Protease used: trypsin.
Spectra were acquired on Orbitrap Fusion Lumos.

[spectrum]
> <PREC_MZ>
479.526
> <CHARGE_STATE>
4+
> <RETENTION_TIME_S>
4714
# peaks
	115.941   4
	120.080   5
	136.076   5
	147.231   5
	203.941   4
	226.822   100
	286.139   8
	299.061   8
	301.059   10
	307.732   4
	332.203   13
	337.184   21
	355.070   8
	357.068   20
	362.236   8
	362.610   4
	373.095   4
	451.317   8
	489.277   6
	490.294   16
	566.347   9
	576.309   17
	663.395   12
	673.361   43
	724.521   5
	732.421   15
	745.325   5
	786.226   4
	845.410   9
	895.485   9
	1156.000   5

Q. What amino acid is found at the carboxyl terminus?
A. Lysine, i.e. K.

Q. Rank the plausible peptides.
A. [+304.2071]-GQIEYIPFPDK[+304.2071] - 99%

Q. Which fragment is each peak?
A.
imm. F: 120.080
imm. Y: 136.076
y(3)++: 332.203
b(1): 362.236
y(1): 451.317
b(2): 490.294
y(2): 566.347
y(3): 663.395
b(4): 732.421
b(5): 895.485